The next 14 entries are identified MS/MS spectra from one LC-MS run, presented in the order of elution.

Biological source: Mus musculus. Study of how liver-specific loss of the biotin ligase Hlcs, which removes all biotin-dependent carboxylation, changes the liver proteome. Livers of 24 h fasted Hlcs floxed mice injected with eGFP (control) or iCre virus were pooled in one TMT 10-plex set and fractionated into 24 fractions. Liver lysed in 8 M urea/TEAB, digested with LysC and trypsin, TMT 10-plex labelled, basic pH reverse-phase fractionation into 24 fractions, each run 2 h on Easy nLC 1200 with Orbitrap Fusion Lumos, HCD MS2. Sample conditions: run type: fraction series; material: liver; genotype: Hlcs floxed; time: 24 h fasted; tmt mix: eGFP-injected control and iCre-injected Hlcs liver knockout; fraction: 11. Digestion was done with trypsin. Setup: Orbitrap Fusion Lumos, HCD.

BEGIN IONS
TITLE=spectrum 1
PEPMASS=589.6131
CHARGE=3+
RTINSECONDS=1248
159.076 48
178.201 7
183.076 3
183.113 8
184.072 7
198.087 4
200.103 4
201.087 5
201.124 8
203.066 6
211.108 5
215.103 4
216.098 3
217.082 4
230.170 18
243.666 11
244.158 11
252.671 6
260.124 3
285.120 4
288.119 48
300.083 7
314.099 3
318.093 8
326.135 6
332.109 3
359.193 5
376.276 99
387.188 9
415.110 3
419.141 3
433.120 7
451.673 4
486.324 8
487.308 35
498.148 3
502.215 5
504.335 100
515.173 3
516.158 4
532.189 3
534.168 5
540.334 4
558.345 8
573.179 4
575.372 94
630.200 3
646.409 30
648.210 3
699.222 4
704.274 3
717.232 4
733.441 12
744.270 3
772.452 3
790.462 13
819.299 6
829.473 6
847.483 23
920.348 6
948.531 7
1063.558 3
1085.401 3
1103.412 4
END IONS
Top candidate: SAEVDSDDTGGSAAQK(+229.16)
Confidence in the match: high
Other possibilities: -
Identified fragments: 159.08 = b2, 183.08 = int AE-H2O, 198.09 = int TGG-H2O, 200.10 = int AQ, 201.09 = int AE, 203.07 = int DS, 215.10 = int VD, 216.10 = int TGG, 217.08 = int DT, 230.17 = intact tag, 244.16 = y2-NH3^2+, 252.67 = y2^2+, 260.12 = a3, 288.12 = b3, 300.08 = int DSD-H2O, 314.10 = int DDT-H2O, 318.09 = int DSD, 332.11 = int DDT, 359.19 = a4, 376.28 = y1, 387.19 = b4, 419.14 = int SDDT, 433.12 = int DSDD, 486.32 = y2-H2O, 487.31 = y2-NH3, 502.22 = b5, 504.34 = y2, 558.35 = y3-NH3, 575.37 = y3, 646.41 = y4, 704.27 = b7, 733.44 = y5, 772.45 = y6-H2O, 790.46 = y6, 819.30 = b8, 829.47 = y7-H2O, 847.48 = y7, 920.35 = b9, 948.53 = y8, 1063.56 = y9, 1103.41 = b12-H2O

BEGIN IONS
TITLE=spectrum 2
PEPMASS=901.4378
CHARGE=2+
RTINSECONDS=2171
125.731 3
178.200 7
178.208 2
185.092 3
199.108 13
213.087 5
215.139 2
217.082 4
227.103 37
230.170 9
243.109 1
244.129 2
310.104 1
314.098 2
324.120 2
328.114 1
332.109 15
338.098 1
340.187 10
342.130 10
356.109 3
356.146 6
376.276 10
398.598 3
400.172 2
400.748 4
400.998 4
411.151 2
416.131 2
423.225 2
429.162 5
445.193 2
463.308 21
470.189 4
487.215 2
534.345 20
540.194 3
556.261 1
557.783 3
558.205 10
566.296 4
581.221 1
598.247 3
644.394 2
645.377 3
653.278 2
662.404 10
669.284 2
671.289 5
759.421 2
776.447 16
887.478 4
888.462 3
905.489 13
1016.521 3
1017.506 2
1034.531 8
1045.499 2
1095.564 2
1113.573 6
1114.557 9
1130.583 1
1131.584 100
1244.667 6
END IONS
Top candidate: TDDPELPEENQASK(+229.16)
Confidence in the match: high
Other possibilities: -
Identified fragments: 185.09 = int DP-CO, 199.11 = int PE-CO, 213.09 = int DP, 217.08 = b2, 227.10 = int PE, 230.17 = intact tag, 243.11 = int NQ, 314.10 = b3-H2O, 324.12 = int DPE-H2O, 328.11 = int DDP, 332.11 = b3, 340.19 = int PEL, 342.13 = int DPE, 356.15 = int PEE, 376.28 = y1, 411.15 = b4-H2O, 429.16 = b4, 463.31 = y2, 470.19 = int PEEN, 534.35 = y3, 540.19 = b5-H2O, 557.78 = y8-NH3^2+, 558.21 = b5, 566.30 = y8^2+, 598.25 = int PEENQ, 644.39 = y4-H2O, 645.38 = y4-NH3, 653.28 = b6-H2O, 662.40 = y4, 669.28 = int PEENQA, 671.29 = b6, 759.42 = y5-NH3, 776.45 = y5, 887.48 = y6-H2O, 888.46 = y6-NH3, 905.49 = y6, 1016.52 = y7-H2O, 1017.51 = y7-NH3, 1034.53 = y7, 1113.57 = y8-H2O, 1114.56 = y8-NH3, 1131.58 = y8, 1244.67 = y9

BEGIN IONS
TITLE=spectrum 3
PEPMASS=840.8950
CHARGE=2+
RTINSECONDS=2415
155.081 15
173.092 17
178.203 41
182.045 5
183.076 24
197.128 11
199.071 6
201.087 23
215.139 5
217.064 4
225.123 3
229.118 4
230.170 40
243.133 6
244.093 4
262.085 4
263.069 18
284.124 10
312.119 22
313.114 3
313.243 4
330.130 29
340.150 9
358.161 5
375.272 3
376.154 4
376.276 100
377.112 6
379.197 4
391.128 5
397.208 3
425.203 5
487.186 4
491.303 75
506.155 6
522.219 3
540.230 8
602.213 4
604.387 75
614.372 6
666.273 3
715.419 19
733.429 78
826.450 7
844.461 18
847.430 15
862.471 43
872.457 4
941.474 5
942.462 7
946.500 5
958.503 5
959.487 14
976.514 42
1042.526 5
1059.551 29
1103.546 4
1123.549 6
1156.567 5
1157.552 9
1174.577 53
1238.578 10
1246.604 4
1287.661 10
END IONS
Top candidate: EAELDM(+15.99)NEELDK(+229.16)
Confidence in the match: high
Other possibilities: -
Identified fragments: 173.09 = a2, 183.08 = b2-H2O, 201.09 = b2, 215.14 = int EL-CO, 225.12 = int EL-H2O, 229.12 = int LD, 230.17 = intact tag, 243.13 = int EL, 244.09 = int NE, 262.09 = int M(+15.99)N, 263.07 = int DM(+15.99), 312.12 = b3-H2O, 330.13 = b3, 340.15 = int ELD-H2O, 358.16 = int ELD, 376.15 = int LDM(+15.99), 376.28 = y1, 377.11 = int DM(+15.99)N, 391.13 = int M(+15.99)NE, 425.20 = b4-H2O, 491.30 = y2, 506.16 = int DM(+15.99)NE, 540.23 = b5-H2O, 604.39 = y3, 715.42 = y4-H2O, 733.43 = y4, 844.46 = y5-H2O, 862.47 = y5, 958.50 = y6-H2O, 959.49 = y6-NH3, 976.51 = y6, 1059.55 = y7-CH4SO, 1123.55 = y7, 1174.58 = y8-CH4SO, 1238.58 = y8, 1287.66 = y9-CH4SO

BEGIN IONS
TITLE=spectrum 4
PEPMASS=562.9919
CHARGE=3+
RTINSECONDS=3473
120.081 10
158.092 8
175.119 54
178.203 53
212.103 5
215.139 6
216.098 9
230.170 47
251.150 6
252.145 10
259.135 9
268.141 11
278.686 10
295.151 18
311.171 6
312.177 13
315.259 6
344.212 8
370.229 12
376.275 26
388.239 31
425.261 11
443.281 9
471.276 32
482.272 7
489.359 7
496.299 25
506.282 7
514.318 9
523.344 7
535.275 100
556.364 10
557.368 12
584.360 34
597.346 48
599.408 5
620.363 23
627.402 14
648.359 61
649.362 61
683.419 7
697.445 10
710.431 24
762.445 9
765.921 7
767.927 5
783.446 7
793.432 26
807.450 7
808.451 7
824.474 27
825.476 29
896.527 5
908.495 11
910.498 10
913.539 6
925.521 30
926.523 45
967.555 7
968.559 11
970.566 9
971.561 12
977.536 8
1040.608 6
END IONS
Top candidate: (+229.16)-GTM(+15.99)ILTNLTALHR with an M+1 precursor
Confidence in the match: high
Other possibilities: -
Identified fragments: 158.09 = y1-NH3, 175.12 = y1, 215.14 = int LT, 216.10 = int TN, 230.17 = intact tag, 251.15 = int LH, 295.15 = y2-NH3, 312.18 = y2, 370.23 = b2-H2O, 388.24 = b2, 425.26 = y3, 471.28 = b3-CH4SO, 496.30 = y4, 535.28 = b3, 584.36 = b4-CH4SO, 597.35 = y5, 620.36 = a4, 648.36 = b4, 649.36 = b4 M+1, 697.45 = b5-CH4SO, 710.43 = y6, 807.45 = y7-NH3, 808.45 = y7-NH3 M+1, 824.47 = y7, 825.48 = y7 M+1, 908.50 = y8-NH3, 925.52 = y8, 926.52 = y8 M+1

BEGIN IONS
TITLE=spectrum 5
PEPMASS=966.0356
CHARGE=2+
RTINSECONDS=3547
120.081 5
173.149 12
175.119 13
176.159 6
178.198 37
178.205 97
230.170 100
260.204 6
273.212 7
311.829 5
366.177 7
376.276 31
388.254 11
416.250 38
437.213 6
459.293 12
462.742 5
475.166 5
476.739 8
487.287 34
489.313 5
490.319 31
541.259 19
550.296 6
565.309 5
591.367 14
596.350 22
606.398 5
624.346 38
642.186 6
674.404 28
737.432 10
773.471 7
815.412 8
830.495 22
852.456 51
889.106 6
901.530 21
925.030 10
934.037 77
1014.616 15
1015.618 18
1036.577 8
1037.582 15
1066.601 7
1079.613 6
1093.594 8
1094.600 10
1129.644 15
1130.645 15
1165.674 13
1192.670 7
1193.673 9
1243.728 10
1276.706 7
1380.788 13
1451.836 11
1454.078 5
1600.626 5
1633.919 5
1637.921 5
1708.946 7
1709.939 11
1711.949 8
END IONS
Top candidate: (+229.16)-WAHLDIAGVM(+15.99)TNK(+229.16) with an M+1 precursor
Confidence in the match: high
Other possibilities: -
Identified fragments: 230.17 = intact tag, 366.18 = int HLD, 376.28 = y1, 388.25 = a1, 416.25 = b1, 437.21 = int AHLD, 459.29 = a2, 487.29 = b2, 490.32 = y2, 591.37 = y3, 596.35 = a3, 624.35 = b3, 674.40 = y4-CH4SO, 737.43 = b4, 773.47 = y5-CH4SO, 830.50 = y6-CH4SO, 852.46 = b5, 901.53 = y7-CH4SO, 1014.62 = y8-CH4SO, 1015.62 = y8-CH4SO M+1, 1036.58 = b7, 1037.58 = b7 M+1, 1093.59 = b8, 1094.60 = b8 M+1, 1129.64 = y9-CH4SO, 1130.65 = y9-CH4SO M+1, 1192.67 = b9, 1193.67 = b9 M+1

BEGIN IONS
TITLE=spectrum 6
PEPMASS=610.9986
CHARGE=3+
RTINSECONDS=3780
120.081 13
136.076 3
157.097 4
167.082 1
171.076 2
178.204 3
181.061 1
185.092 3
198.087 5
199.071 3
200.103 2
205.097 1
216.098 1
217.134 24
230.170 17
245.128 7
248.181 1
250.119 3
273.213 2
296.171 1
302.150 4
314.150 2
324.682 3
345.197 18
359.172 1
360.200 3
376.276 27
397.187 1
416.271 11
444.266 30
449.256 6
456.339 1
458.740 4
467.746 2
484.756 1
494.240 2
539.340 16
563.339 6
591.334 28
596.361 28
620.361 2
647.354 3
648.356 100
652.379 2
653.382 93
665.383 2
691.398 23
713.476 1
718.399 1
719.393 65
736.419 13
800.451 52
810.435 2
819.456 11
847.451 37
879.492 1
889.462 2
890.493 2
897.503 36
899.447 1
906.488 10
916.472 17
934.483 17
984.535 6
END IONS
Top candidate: (+229.16)-DVFGAQSPFGGYK(+229.16)
Confidence in the match: high
Other possibilities: -
Identified fragments: 120.08 = imm F, 136.08 = imm Y, 157.10 = int SP-CO, 167.08 = int SP-H2O, 185.09 = int SP, 198.09 = int QS-H2O, 200.10 = int AQ, 205.10 = int FG, 216.10 = int QS, 217.13 = int PF-CO, 230.17 = intact tag, 245.13 = int PF, 302.15 = int PFG, 345.20 = b1, 359.17 = int PFGG, 376.28 = y1, 416.27 = a2, 444.27 = b2, 449.26 = y6^2+, 539.34 = y2, 563.34 = a3, 591.33 = b3, 596.36 = y3, 620.36 = a4, 648.36 = b4, 653.38 = y4, 691.40 = a5, 719.39 = b5, 800.45 = y5, 819.46 = a6, 847.45 = b6, 897.50 = y6, 906.49 = a7, 916.47 = b7-H2O, 934.48 = b7, 984.54 = y7

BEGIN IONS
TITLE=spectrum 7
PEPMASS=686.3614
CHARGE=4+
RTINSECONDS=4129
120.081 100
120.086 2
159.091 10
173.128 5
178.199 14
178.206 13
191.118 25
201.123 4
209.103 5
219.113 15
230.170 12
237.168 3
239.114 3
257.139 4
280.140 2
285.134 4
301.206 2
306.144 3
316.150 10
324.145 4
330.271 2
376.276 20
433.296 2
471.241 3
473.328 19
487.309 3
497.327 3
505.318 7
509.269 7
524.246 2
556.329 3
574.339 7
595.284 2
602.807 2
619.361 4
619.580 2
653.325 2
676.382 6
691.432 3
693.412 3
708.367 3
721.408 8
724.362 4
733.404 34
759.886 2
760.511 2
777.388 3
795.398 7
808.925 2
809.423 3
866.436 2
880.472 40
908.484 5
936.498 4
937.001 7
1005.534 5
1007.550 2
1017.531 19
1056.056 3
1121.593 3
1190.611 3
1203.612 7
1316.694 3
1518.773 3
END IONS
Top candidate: FASLDVTHAALVNSLWHFGGNEK(+229.16)
Confidence in the match: high
Other possibilities: -
Identified fragments: 120.08 = imm F, 159.09 = imm W, 173.13 = int SL-CO, 191.12 = a2, 201.12 = int SL, 209.10 = int HA, 219.11 = b2, 230.17 = intact tag, 239.11 = int TH, 257.14 = int HF-CO, 280.14 = int HAA, 285.13 = int HF, 306.14 = b3, 316.15 = int SLD, 324.15 = int WH, 376.28 = y1, 487.31 = y2-H2O, 505.32 = y2, 509.27 = y7^2+, 619.36 = y3, 676.38 = y4, 733.40 = y5, 808.93 = y12^2+, 809.42 = y12^2+ M+1, 880.47 = y6, 936.50 = y15^2+, 937.00 = y15^2+ M+1, 1017.53 = y7, 1203.61 = y8, 1316.69 = y9

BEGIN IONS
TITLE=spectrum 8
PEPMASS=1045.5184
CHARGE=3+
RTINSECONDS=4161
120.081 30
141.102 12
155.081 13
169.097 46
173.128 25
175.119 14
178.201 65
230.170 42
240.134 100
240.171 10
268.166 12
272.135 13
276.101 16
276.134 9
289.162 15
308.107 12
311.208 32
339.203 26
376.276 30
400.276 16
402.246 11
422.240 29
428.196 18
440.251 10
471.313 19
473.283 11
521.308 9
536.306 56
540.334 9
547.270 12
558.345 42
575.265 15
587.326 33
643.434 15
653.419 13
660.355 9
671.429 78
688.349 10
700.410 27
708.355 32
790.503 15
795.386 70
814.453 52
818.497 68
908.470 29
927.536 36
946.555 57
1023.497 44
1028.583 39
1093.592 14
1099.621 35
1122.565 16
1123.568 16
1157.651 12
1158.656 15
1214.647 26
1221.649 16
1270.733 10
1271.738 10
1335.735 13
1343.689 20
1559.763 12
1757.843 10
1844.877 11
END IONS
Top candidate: (+229.16)-GLASLFQM(+15.99)QLSSGTTN(+0.98)EVDISGDC(+57.02)K(+229.16) with an M+1 precursor
Confidence in the match: fairly high
Other possibilities: -
Identified fragments: 120.08 = imm F, 230.17 = intact tag, 376.28 = y1, 400.28 = b2, 471.31 = b3, 536.31 = y2, 540.33 = b4-H2O, 558.35 = b4, 643.43 = a5, 653.42 = b5-H2O, 671.43 = b5, 708.36 = y4, 790.50 = a6, 795.39 = y5, 818.50 = b6, 908.47 = y6, 946.56 = b7, 1023.50 = y7, 1093.59 = b8, 1122.57 = y8, 1123.57 = y8 M+1, 1157.65 = b9-CH4SO, 1158.66 = b9-CH4SO M+1, 1221.65 = b9, 1270.73 = b10-CH4SO, 1271.74 = b10-CH4SO M+1

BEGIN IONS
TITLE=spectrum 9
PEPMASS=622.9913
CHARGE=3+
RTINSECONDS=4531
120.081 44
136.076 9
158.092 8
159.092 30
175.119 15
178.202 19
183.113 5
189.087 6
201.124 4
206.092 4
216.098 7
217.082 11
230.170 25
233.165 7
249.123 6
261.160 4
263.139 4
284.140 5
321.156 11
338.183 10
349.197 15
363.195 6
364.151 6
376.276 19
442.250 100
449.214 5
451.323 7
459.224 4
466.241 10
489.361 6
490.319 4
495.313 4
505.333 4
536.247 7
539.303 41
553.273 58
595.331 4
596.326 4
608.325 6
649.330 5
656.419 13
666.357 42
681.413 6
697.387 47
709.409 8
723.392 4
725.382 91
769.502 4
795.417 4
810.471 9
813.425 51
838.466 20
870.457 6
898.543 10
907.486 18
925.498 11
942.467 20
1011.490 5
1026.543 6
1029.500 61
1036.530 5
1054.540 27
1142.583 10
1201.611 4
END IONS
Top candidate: (+229.16)-PDPWLSEFLSQYR
Confidence in the match: high
Other possibilities: -
Identified fragments: 120.08 = imm F, 136.08 = imm Y, 158.09 = y1-NH3, 159.09 = imm W, 175.12 = y1, 183.11 = int LS-H2O, 189.09 = int SE-CO, 201.12 = int LS, 216.10 = int SQ, 217.08 = int SE, 230.17 = intact tag, 233.17 = int FL-CO, 261.16 = int FL, 284.14 = int PW, 321.16 = y2-NH3, 338.18 = y2, 364.15 = int SEF, 442.25 = b2, 449.21 = y3-NH3, 466.24 = y3, 536.25 = y4-NH3, 539.30 = b3, 553.27 = y4, 649.33 = y5-NH3, 666.36 = y5, 697.39 = a4, 725.38 = b4, 795.42 = y6-H2O, 810.47 = a5, 813.43 = y6, 838.47 = b5, 907.49 = b6-H2O, 925.50 = b6, 942.47 = y7, 1011.49 = y8-H2O, 1026.54 = a7, 1029.50 = y8, 1036.53 = b7-H2O, 1054.54 = b7, 1142.58 = y9, 1201.61 = b8

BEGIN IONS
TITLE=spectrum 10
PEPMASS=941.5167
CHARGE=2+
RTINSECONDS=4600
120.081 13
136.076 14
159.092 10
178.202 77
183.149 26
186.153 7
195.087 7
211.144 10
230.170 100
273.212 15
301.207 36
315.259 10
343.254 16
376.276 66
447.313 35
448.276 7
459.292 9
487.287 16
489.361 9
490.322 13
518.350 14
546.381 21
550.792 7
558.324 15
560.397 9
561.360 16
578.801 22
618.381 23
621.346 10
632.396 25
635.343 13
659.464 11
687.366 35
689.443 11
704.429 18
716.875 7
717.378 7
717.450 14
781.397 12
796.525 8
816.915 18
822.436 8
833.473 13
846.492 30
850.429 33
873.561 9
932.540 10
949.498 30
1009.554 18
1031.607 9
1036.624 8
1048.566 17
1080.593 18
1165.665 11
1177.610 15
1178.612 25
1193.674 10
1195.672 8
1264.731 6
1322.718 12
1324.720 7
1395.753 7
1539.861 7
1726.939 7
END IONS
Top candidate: (+229.16)-AWAEYVVEWAAK(+229.16) with an M+1 precursor
Confidence in the match: high
Other possibilities: -
Identified fragments: 136.08 = imm Y, 159.09 = imm W, 230.17 = intact tag, 273.21 = a1, 301.21 = b1, 376.28 = y1, 447.31 = y2, 459.29 = a2, 487.29 = b2, 518.35 = y3, 558.32 = b3, 687.37 = b4, 704.43 = y4, 822.44 = a5, 833.47 = y5, 850.43 = b5, 932.54 = y6, 949.50 = b6, 1031.61 = y7, 1048.57 = b7, 1177.61 = b8, 1178.61 = b8 M+1

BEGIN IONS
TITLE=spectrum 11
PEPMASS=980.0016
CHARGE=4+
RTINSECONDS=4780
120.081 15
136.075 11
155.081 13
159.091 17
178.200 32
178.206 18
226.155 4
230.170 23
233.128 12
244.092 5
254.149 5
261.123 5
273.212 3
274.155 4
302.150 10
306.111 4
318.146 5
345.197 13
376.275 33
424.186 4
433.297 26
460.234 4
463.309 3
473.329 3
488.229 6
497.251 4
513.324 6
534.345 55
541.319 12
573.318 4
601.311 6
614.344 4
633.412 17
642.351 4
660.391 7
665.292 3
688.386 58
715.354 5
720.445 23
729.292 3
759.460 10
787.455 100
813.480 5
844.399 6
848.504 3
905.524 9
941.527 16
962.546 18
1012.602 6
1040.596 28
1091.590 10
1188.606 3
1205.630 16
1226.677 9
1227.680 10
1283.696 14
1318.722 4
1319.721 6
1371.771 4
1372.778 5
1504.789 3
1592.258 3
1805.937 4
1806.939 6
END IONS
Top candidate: (+229.16)-DPVFVPGVWGPYYSAM(+15.99)VPGFWLNEGGQSVTGK(+229.16) with an M+1 precursor
Confidence in the match: fairly high
Other possibilities: -
Identified fragments: 120.08 = imm F, 136.08 = imm Y, 155.08 = int PG, 159.09 = imm W, 230.17 = intact tag, 233.13 = int PY-CO, 244.09 = int NE, 254.15 = int VPG, 261.12 = int PY, 302.15 = int PGF, 306.11 = int SAM(+15.99), 318.15 = int GPY, 345.20 = b1, 376.28 = y1, 424.19 = int PYY, 433.30 = y2, 488.23 = int PGFW, 497.25 = int PGVWG, 513.32 = a3, 534.35 = y3, 541.32 = b3, 601.31 = int PGFWL, 633.41 = y4, 660.39 = a4, 688.39 = b4, 715.35 = int PGFWLN, 720.45 = y5, 729.29 = int PYYSAM(+15.99), 759.46 = a5, 787.46 = b5, 848.50 = y6, 905.52 = y7, 941.53 = b7, 962.55 = y8, 1012.60 = a8, 1040.60 = b8, 1091.59 = y9, 1188.61 = y10-NH3, 1205.63 = y10, 1226.68 = b9, 1227.68 = b9 M+1, 1283.70 = b10, 1318.72 = y11, 1319.72 = y11 M+1, 1504.79 = y12, 1805.94 = y15, 1806.94 = y15 M+1

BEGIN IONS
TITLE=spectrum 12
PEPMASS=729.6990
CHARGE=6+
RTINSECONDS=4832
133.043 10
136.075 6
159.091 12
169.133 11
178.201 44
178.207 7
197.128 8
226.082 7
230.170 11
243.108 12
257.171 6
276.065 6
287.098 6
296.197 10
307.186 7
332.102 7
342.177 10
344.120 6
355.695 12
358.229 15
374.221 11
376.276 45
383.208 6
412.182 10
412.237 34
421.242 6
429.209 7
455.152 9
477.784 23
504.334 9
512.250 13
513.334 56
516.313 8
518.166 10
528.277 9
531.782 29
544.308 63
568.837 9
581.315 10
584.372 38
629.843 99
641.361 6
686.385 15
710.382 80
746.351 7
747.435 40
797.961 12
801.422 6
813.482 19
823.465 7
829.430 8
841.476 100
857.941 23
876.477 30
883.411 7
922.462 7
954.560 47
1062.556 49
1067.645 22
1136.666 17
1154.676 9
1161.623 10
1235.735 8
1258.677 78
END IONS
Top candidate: (+229.16)-GAWPSILLSVQNVIDC(+57.02)GNAGSC(+57.02)EGGNDLPVWEYAHK(+229.16) with an M+1 precursor
Confidence in the match: high
Other possibilities: -
Identified fragments: 133.04 = imm C(cam), 136.08 = imm Y, 159.09 = imm W, 169.13 = int PV-CO, 197.13 = int PV, 230.17 = intact tag, 243.11 = int QN, 257.17 = y2^2+, 276.07 = int DC(+57.02), 287.10 = int GND, 332.10 = int C(+57.02)GN, 342.18 = int VQN, 344.12 = int GGND, 358.23 = b2, 374.22 = y4^2+, 376.28 = y1, 383.21 = int PVW, 429.21 = int SVQN, 512.25 = int PVWE, 513.33 = y2, 516.31 = a3, 531.78 = y6^2+, 544.31 = b3, 581.32 = y7^2+, 584.37 = y3, 629.84 = y8^2+, 641.36 = b4, 686.39 = y9^2+, 710.38 = b5-H2O, 746.35 = int PVWEYA, 747.44 = y4, 813.48 = a6, 823.47 = b6-H2O, 829.43 = y12^2+, 841.48 = b6, 857.94 = y13^2+, 876.48 = y5, 922.46 = y14^2+, 954.56 = b7, 1062.56 = y6, 1067.65 = b8, 1136.67 = b9-H2O, 1154.68 = b9, 1161.62 = y7, 1235.74 = b10-H2O, 1258.68 = y8

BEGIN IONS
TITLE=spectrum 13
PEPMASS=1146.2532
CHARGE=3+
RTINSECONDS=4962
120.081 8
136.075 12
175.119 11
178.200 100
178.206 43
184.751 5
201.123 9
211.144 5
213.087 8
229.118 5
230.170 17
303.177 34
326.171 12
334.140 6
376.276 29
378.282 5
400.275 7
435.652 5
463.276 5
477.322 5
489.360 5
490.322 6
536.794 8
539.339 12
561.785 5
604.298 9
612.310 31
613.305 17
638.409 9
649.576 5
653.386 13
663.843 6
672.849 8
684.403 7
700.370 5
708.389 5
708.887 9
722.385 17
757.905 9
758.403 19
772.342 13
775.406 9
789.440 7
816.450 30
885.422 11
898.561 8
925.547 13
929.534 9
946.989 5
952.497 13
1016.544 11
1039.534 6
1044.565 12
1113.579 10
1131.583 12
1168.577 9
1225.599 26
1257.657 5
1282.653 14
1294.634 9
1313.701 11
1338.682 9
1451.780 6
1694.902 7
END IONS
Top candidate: (+229.16)-ALIDM(+15.99)YSEGILDLTEMIGQLVLC(+57.02)PPDQR with an M+1 precursor
Confidence in the match: fairly high
Other possibilities: -
Identified fragments: 136.08 = imm Y, 175.12 = y1, 230.17 = intact tag, 303.18 = y2, 612.31 = y5, 772.34 = y6, 789.44 = b5, 885.42 = y7, 952.50 = b6, 1039.53 = b7, 1168.58 = b8, 1225.60 = b9, 1282.65 = y11, 1338.68 = b10

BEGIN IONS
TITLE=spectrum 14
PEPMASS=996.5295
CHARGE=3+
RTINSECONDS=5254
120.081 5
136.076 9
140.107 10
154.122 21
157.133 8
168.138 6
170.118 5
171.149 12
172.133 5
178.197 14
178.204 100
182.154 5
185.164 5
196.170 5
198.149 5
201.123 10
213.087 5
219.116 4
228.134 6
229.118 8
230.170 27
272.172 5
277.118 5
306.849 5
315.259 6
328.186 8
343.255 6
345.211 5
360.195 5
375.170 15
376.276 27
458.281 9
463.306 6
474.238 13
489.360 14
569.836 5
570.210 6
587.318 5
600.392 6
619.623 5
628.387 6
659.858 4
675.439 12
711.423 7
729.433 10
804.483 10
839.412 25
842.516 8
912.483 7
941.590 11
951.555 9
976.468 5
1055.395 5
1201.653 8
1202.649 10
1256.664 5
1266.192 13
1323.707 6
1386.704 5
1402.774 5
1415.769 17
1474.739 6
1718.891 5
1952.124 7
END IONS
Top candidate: NIM(+15.99)VIPDLYLNAGGVTVSYFEWLK(+229.16)
Confidence in the match: fairly high
Other possibilities: -
Identified fragments: 120.08 = imm F, 136.08 = imm Y, 228.13 = b2, 230.17 = intact tag, 360.20 = int IM(+15.99)V, 375.17 = b3, 376.28 = y1, 474.24 = b4, 489.36 = y2, 587.32 = b5, 675.44 = y3, 804.48 = y4, 912.48 = b8, 951.56 = y5, 1201.65 = y7, 1202.65 = y7 M+1